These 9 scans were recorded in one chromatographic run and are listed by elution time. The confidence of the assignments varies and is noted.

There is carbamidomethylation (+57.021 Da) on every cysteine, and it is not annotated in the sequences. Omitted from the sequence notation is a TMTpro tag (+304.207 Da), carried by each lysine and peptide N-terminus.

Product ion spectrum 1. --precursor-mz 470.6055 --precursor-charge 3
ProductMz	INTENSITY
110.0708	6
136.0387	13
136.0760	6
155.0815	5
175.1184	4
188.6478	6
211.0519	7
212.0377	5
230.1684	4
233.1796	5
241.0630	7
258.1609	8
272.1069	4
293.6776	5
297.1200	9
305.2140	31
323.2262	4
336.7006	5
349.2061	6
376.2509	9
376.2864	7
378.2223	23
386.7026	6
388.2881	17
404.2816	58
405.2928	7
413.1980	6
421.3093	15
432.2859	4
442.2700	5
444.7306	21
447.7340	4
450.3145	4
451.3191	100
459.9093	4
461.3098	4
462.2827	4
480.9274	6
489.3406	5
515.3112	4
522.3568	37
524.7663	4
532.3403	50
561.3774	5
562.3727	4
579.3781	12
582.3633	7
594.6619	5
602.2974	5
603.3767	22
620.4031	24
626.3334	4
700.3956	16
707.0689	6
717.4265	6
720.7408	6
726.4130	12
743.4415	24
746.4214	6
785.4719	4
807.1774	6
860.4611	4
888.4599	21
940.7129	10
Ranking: unassigned

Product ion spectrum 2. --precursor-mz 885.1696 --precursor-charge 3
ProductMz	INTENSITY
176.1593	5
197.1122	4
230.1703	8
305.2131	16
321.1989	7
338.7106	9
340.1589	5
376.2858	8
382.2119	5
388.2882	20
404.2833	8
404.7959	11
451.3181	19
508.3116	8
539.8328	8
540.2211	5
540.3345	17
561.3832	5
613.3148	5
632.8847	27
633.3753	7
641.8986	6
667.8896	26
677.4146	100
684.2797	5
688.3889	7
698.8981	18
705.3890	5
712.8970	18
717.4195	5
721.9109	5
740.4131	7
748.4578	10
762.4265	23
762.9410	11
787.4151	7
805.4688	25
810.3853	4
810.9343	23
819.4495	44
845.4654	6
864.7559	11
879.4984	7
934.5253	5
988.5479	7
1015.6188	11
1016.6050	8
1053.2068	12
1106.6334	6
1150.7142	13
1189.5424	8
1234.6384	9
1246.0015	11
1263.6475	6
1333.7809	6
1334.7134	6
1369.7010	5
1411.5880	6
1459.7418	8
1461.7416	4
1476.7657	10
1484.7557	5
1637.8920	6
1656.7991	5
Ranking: {"VKQDANCVNPLGAPEK picked at isotope +1": "99%"}
Peaks accounted for:
451.3181	y1
677.4146	y3
748.4578	y4
805.4688	y5
1015.6188	y7
508.3116	y7++
787.4151	y12++
404.2833	b1
540.3345	b4++
1150.7142	b5
632.8847	b6++
712.8970	b7++
762.4265	b8++
1637.8920	b9
819.4495	b9++
988.5479	b13++
1484.7557	y11-H2O
810.9343	b9-NH3++
376.2858	a1
305.2131	tag ion

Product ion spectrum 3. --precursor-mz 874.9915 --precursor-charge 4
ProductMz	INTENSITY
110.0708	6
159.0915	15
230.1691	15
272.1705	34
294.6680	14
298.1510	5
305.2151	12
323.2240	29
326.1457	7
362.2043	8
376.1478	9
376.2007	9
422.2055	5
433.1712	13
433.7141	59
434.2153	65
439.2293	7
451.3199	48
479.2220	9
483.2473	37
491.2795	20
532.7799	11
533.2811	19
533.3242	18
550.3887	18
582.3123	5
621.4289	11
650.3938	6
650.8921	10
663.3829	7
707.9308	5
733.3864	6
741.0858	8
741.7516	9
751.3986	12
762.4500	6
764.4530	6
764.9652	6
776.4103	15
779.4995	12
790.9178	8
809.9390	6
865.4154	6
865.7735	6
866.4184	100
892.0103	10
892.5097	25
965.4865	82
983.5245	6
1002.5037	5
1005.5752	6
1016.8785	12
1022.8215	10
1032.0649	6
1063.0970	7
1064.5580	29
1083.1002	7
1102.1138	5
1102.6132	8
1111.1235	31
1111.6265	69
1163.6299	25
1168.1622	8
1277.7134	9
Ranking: {"MDTDVVVLTTGVLVLITM[+15.9949]LPMIPQ[+0.9840]SGK": "50%", "MDTDVVVLTTGVLVLITM[+15.9949]LPMIPQSGK picked at isotope +1": "5%", "none of these": "45%"}
Either deamidation, or the instrument picked a heavier isotope.
Peaks accounted for, assuming the first:
451.3199	y1
866.4184	b5
965.4865	b6
1064.5580	b7
809.9390	y12-H2O++
533.2811	b2-H2O
305.2151	tag ion

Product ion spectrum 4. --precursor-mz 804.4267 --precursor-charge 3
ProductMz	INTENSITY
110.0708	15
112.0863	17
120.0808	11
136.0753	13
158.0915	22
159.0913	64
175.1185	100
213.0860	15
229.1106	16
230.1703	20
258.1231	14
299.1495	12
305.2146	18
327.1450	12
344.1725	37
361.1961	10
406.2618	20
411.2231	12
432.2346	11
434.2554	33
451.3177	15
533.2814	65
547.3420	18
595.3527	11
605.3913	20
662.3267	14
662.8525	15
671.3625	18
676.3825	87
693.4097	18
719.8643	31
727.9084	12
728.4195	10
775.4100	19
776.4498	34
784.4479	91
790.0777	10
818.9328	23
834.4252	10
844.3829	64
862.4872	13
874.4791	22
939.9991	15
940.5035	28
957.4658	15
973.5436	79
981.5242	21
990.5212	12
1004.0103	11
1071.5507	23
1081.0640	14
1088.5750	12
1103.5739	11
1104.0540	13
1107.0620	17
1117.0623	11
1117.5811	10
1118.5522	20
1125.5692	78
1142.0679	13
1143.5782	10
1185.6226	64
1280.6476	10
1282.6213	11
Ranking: {"TCYDLLRPDVVLETAWR": "99%"}
Peaks accounted for:
175.1185	y1
361.1961	y2
432.2346	y3
533.2814	y4
662.3267	y5
775.4100	y6
874.4791	y7
973.5436	y8
1088.5750	y9
1185.6226	y10
671.3625	y11++
727.9084	y12++
784.4479	y13++
406.2618	b1
844.3829	b4
957.4658	b5
719.8643	b9++
818.9328	b11++
939.9991	b13++
990.5212	b14++
158.0915	y1-NH3
344.1725	y2-NH3
1071.5507	y9-NH3
662.8525	y11-NH3++
981.5242	b14-H2O++
213.0860	internal PD
258.1231	internal AW
411.2231	internal PDVV
112.0863	imm. R-NH3
136.0753	imm. Y
159.0913	imm. W
305.2146	tag ion
940.5035	b13++ 13C

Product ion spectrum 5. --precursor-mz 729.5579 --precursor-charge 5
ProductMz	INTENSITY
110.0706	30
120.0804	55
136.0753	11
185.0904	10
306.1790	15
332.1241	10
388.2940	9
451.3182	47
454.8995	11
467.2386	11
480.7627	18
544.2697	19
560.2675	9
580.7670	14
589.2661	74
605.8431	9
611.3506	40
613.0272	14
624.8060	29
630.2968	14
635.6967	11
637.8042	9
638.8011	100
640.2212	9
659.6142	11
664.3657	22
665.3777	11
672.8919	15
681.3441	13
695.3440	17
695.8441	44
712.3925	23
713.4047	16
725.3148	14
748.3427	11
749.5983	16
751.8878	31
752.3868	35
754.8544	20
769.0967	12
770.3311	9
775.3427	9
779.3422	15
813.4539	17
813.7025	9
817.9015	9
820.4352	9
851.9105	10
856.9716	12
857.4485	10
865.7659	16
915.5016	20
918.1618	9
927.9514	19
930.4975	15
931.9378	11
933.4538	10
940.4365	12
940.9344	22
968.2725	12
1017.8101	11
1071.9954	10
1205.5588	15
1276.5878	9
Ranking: {"MIDCHTDVILCMSFNTDGSLLTTTCK picked at isotope +2": "90%"}
Peaks accounted for:
451.3182	y1
611.3506	y2
306.1790	y2++
712.3925	y3
813.4539	y4
664.3657	b3
589.2661	b7++
1276.5878	b8
638.8011	b8++
695.3440	b9++
751.8878	b10++
940.9344	b13++
605.8431	y8-NH3++
931.9378	b13-H2O++
110.0706	imm. H
120.0804	imm. F
695.8441	b9++ 13C
752.3868	b10++ 13C

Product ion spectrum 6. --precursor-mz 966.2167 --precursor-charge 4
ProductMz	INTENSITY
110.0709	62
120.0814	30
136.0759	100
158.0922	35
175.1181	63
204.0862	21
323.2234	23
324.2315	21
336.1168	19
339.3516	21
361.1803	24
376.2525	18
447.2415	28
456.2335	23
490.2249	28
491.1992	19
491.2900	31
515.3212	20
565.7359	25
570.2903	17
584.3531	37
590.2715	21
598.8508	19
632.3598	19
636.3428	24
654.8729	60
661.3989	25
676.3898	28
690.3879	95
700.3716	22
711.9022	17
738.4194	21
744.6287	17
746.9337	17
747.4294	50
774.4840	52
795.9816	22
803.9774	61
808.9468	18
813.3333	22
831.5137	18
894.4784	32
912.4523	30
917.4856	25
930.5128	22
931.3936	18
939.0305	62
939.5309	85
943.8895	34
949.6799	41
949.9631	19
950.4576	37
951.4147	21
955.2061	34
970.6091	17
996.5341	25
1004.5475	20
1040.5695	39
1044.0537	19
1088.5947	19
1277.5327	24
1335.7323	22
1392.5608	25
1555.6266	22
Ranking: {"WGLLPVSHNALLVGDMAYYDFNGEM[+15.9949]EQEADR picked at isotope +1": "75%", "WGLLPVSHNALLVGDMAYYDFN[+0.9840]GEM[+15.9949]EQEADR": "5%", "WGLLPVSHNALLVGDM[+15.9949]AYYDFNGEMEQEADR picked at isotope +1": "5%"}
Peaks accounted for, assuming the first:
175.1181	y1
361.1803	y3
490.2249	y4
491.2900	b1
661.3989	b3
774.4840	b4
970.6091	b6
654.8729	b9++
690.3879	b10++
746.9337	b11++
939.0305	b15++
1004.5475	b16++
158.0922	y1-NH3
1277.5327	y11-CH4SO
1392.5608	y12-CH4SO
1555.6266	y13-CH4SO
738.4194	b11-NH3++
930.5128	b15-NH3++
949.9631	precursor-CH4SO++++
110.0709	imm. H
120.0814	imm. F
136.0759	imm. Y
747.4294	b11++ 13C
939.5309	b15++ 13C

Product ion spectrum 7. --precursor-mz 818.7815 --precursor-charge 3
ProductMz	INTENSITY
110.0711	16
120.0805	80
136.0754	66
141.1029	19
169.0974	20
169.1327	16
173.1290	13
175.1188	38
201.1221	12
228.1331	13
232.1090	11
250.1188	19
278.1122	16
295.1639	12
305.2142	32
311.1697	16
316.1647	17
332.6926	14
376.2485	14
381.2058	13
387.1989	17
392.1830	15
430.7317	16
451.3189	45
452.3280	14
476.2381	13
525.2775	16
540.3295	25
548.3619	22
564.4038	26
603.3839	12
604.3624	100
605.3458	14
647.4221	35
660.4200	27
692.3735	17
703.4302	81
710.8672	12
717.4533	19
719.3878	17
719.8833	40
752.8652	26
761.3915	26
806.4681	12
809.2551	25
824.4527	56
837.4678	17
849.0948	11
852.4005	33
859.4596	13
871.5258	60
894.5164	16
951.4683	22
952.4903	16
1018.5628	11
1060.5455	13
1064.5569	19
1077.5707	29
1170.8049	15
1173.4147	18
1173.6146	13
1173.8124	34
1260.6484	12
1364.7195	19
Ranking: {"AVEVPAFASSLNSNDVFLLR picked at isotope +1": "90%"}
Peaks accounted for:
175.1188	y1
548.3619	y4
647.4221	y5
1077.5707	y9
1364.7195	y12
376.2485	b1
604.3624	b3
703.4302	b4
871.5258	b6
859.4596	y7-NH3
1060.5455	y9-NH3
1173.6146	y10-NH3
1260.6484	y11-NH3
316.1647	internal PAF
120.0805	imm. F
305.2142	tag ion

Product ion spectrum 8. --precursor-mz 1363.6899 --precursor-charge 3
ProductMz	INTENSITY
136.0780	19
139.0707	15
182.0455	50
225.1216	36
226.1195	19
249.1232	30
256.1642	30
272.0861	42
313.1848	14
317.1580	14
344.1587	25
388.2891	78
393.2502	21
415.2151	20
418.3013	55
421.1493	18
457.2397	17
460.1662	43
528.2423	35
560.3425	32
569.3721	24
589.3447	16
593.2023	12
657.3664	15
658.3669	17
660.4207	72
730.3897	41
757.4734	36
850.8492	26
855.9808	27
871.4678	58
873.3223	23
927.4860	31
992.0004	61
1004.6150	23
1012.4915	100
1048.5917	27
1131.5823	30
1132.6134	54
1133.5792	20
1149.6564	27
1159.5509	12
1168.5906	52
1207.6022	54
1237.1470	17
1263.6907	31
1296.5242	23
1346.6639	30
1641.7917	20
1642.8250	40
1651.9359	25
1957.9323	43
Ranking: {"LELPQYTSSDSDVESPYTLIDSLVLM[+15.9949]PYCK picked at isotope +1": "60%", "none of these": "40%"}
Peaks accounted for:
871.4678	y4
1131.5823	y6
418.3013	b1
660.4207	b3
757.4734	b4
1048.5917	b6
1149.6564	b7
1132.6134	b7-NH3
415.2151	internal DSLV
421.1493	internal PYC
136.0780	imm. Y

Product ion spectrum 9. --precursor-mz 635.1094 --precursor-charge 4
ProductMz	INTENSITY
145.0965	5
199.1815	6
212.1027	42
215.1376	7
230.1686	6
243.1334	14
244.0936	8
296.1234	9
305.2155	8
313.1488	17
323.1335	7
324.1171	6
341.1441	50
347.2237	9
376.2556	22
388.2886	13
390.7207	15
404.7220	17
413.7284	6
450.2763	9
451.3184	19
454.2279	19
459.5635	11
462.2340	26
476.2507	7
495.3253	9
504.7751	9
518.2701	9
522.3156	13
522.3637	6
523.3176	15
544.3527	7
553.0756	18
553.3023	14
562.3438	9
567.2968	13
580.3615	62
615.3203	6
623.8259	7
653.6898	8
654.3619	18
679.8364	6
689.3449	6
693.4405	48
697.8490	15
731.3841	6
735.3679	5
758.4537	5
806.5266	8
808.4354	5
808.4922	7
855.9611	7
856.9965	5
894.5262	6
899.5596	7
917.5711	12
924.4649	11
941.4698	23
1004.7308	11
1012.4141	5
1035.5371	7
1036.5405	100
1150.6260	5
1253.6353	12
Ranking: {"AFMTADLPNELIE[-18.0106]LLEK": "50%", "AFMT[-18.0106]ADLPNELIELLEK": "25%", "AFMTAD[-18.0106]LPNELIELLEK": "10%", "none of these": "15%"}
The doubt is over which residue is modified.
Peaks accounted for, assuming the first:
451.3184	y1
580.3615	y2
693.4405	y3
347.2237	y3++
806.5266	y4
917.5711	y5
376.2556	b1
523.3176	b2
654.3619	b3
941.4698	b6
562.3438	y2-H2O
899.5596	y5-H2O
450.2763	y5-H2O++
808.4354	b5-H2O
1036.5405	b7-H2O
495.3253	a2
212.1027	internal PN
215.1376	internal EL-CO
243.1334	internal EL
244.0936	internal NE
323.1335	internal PNE-H2O
341.1441	internal PNE
454.2279	internal LPNE
305.2155	tag ion

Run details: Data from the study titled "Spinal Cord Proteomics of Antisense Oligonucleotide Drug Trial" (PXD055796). Source species: Homo sapiens. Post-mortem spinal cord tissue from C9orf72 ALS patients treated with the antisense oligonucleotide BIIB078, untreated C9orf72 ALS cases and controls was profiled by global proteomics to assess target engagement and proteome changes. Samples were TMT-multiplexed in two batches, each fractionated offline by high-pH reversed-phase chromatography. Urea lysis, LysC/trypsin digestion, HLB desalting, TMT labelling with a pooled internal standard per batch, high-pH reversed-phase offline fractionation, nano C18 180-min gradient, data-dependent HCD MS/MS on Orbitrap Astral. Sample conditions: run type: fraction series; material: spinal cord tissue; extract: high-pH reversed-phase peptide fraction; fraction: 06. enzyme=trypsin. How were the spectra acquired? On Orbitrap Astral, using HCD.